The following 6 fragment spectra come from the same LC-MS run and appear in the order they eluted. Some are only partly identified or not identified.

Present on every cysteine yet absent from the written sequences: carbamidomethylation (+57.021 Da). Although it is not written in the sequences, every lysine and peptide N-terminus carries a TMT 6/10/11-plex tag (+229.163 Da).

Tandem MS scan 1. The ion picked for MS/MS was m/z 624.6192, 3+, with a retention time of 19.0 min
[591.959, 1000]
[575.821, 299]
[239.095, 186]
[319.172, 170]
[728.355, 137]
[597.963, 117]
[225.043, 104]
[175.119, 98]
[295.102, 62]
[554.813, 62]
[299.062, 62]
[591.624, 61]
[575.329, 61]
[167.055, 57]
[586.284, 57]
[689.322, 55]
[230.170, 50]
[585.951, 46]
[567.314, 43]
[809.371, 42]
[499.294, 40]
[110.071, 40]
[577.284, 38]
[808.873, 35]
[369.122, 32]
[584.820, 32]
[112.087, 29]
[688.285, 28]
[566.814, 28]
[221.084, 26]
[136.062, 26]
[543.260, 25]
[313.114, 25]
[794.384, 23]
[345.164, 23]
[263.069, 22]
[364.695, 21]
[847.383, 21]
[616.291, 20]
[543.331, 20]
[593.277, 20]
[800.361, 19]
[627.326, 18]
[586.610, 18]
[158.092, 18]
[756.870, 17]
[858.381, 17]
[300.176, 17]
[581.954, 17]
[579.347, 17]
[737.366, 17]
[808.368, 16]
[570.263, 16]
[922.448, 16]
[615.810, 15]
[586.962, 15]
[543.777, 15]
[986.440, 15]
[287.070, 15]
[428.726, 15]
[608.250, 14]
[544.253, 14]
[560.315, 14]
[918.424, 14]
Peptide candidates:
  S(+79.97)GSREQAGTPASDGSR | low, 60%
  SGS(+79.97)REQAGTPASDGSR | low, 40%
The fragments leave the site open.
Ion assignments under the best match: Imm-R-NH3 at 112.087; y1-NH3 at 158.092; y1 at 175.119; cleaved tag at 230.170; b4-H3PO4(2+) at 300.176; y3 at 319.172; y7(2+) at 345.164; b5-H3PO4(2+) at 364.695; b6-H3PO4(2+) at 428.726; precursor-H3PO4(3+) at 591.959; b11-H3PO4(2+) at 627.326; y7 at 689.322; b13-H3PO4(2+) at 728.355; b14-H3PO4(2+) at 756.870; y9 at 847.383; y10 at 918.424

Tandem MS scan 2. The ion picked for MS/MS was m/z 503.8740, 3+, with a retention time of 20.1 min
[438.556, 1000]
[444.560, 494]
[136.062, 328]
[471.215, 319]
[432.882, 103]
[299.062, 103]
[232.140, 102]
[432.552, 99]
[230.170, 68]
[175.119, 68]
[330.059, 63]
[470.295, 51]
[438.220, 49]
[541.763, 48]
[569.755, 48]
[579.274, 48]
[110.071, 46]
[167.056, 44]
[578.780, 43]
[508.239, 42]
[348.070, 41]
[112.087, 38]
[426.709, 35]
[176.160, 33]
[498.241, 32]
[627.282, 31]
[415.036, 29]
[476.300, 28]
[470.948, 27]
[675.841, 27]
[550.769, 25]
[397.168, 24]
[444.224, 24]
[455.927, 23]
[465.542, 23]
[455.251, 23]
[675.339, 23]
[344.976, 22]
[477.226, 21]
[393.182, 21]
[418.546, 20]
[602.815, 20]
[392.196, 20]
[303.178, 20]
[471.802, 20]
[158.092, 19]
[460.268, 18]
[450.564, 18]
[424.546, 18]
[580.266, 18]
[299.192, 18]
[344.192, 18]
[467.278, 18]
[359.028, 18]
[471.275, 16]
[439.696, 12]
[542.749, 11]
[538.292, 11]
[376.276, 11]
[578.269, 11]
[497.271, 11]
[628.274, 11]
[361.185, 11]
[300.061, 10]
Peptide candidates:
  S(+79.97)YS(+79.97)REHEGR | high, 98%
Ion assignments: Imm-H at 110.071; Imm-R-NH3 at 112.087; y1-NH3 at 158.092; y1 at 175.119; cleaved tag at 230.170; y2 at 232.140; y3 at 361.185; y6(2+) at 392.196; b4-H3PO4(2+) at 393.182; b1 at 397.168; y7-H3PO4(2+) at 426.709; precursor-H3PO4(3+) at 471.215; y4 at 498.241; y8-H3PO4(2+) at 508.239; y5 at 627.282

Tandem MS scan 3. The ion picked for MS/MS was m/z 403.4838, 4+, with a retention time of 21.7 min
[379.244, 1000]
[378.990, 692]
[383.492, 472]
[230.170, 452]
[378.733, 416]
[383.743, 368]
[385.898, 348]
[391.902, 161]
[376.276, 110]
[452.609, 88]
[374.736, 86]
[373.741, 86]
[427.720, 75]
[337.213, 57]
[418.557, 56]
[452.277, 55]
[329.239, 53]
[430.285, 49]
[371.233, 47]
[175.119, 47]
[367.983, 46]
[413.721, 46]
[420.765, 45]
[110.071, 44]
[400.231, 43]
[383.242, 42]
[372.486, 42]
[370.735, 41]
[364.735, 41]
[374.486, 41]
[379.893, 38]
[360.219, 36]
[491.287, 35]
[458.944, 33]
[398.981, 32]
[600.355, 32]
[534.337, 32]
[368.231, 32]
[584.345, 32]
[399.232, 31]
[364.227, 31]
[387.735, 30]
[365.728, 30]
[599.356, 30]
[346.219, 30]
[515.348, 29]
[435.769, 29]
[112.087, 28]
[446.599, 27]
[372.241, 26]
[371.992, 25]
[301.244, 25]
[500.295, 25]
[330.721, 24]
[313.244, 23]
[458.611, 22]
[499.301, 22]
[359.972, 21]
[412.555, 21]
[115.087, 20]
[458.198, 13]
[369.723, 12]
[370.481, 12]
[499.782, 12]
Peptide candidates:
  VTSRT(+79.97)PQRK | high, 99%
Ion assignments: Imm-R-NH3 at 112.087; cleaved tag at 230.170; a1 at 301.244; b1 at 329.239; y3(2+) at 330.721; b4(2+) at 337.213; y4-NH3(2+) at 370.735; y1 at 376.276; b5-H3PO4(2+) at 378.733; precursor-H3PO4(4+) at 378.990; y4(2+) at 379.244; precursor-H2O(4+) at 398.981; precursor-H2O(4+) M+1 at 399.232; b8(3+) at 412.555; y5-H3PO4(2+) at 420.765; b5(2+) at 427.720; b2 at 430.285; b7-H3PO4(2+) at 491.287; y2-NH3 at 515.348

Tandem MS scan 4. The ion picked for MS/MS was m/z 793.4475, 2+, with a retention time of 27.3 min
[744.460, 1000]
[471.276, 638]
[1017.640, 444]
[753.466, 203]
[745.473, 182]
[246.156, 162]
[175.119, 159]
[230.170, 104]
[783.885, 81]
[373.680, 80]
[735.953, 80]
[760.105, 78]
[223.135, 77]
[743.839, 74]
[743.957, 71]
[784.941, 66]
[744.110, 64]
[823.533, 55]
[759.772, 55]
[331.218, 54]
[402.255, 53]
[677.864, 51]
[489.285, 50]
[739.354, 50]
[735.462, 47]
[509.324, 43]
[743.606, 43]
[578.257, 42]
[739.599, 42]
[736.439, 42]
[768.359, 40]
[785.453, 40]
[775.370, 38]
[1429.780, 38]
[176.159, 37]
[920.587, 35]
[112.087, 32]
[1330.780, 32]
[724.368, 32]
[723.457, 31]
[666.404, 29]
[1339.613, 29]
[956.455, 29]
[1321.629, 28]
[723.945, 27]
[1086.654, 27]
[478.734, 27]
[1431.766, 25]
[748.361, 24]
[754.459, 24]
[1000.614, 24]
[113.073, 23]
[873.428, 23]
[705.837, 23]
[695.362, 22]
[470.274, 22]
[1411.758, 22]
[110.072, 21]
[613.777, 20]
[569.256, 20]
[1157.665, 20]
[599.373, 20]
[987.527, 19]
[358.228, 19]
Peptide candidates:
  TAS(+79.97)PPPPPKR | high, 99%
Ion assignments: Imm-R-NH3 at 112.087; y1 at 175.119; cleaved tag at 230.170; b1 at 331.218; b2 at 402.255; b3-H3PO4 at 471.276; y7(2+) at 509.324; b3 at 569.256; precursor-H3PO4(2+) at 744.460; precursor-NH3(2+) at 784.941; y5 at 823.533; y6 at 920.587; y7-NH3 at 1000.614; y7 at 1017.640; y8-H3PO4 at 1086.654

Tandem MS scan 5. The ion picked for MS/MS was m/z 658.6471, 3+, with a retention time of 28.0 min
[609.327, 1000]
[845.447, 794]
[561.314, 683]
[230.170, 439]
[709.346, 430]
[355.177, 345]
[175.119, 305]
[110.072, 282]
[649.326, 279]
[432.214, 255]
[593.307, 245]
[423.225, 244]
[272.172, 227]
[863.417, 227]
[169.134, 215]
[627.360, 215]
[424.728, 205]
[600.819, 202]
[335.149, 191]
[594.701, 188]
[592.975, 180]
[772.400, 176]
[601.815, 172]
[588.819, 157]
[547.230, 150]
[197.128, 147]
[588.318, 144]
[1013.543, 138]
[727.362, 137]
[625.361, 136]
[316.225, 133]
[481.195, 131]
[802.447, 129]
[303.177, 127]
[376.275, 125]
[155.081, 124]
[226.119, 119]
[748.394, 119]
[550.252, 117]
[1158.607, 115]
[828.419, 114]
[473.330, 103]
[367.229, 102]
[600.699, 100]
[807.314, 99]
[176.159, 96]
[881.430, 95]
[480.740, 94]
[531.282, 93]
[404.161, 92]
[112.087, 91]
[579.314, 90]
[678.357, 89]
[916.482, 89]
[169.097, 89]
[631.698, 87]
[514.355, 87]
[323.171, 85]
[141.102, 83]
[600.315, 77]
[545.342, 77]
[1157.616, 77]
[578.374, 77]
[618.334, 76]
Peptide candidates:
  HS(+79.97)ASDPGPAPVVNSSSR | low, 50%
  HSAS(+79.97)DPGPAPVVNSSSR | low, 45%
The fragments leave the site open.
Ion assignments under the best match: Imm-H at 110.072; Imm-R-NH3 at 112.087; y1 at 175.119; internal GPA at 226.119; cleaved tag at 230.170; internal PGPA at 323.171; b5-H3PO4(2+) at 355.177; b1 at 367.229; b5(2+) at 404.161; y8(2+) at 423.225; b7-H3PO4(2+) at 432.214; b8-H3PO4(2+) at 480.740; b7(2+) at 481.195; y5 at 550.252; y6 at 649.326; b5-H3PO4 at 709.346; y7 at 748.394; b5 at 807.314; y8-NH3 at 828.419; y8 at 845.447; b7-H3PO4 at 863.417; y9 at 916.482; y10 at 1013.543

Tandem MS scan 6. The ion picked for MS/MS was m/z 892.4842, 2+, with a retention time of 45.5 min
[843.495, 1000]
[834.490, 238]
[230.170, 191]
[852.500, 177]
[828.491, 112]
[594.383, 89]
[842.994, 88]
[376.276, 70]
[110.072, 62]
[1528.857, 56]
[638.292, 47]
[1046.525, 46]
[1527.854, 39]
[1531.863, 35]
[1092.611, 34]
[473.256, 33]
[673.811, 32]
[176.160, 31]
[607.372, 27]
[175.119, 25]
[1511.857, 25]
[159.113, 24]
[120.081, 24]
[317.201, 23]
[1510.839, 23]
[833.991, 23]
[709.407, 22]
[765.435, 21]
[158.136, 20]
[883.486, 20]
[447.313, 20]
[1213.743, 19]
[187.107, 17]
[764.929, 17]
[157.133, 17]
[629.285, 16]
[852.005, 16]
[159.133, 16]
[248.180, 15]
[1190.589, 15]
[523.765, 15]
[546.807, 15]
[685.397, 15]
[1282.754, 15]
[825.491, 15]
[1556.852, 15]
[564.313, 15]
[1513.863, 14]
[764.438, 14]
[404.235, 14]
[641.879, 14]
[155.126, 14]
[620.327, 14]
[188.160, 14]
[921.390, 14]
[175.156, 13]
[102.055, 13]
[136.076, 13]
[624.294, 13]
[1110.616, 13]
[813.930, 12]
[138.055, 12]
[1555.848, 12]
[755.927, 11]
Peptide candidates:
  SSS(+79.97)FKDFAK | high, 99%
Ion assignments: Imm-F at 120.081; cleaved tag at 230.170; b1 at 317.201; y1 at 376.276; b2 at 404.235; y2 at 447.313; b3-H3PO4 at 473.256; b6-H3PO4(2+) at 546.807; y3 at 594.383; y6(2+) at 607.372; b4-H3PO4 at 620.327; y7-H3PO4(2+) at 641.879; y8-H3PO4(2+) at 685.397; y4 at 709.407; precursor-H3PO4(2+) at 843.495; precursor-H2O(2+) at 883.486; b6-H3PO4 at 1092.611; b6 at 1190.589; y6 at 1213.743; y7-H3PO4 at 1282.754

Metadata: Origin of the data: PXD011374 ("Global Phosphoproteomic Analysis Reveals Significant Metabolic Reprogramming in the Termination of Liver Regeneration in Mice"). Sample from Mus musculus. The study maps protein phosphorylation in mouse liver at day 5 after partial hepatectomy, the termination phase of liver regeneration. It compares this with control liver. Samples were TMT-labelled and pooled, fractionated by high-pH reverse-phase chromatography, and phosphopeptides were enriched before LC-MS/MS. Recorded for this sample: material: liver; extract: phosphopeptides (IMAC enrichment). The digesting enzyme was trypsin. MS instrument: Q Exactive Plus | fragmentation: HCD.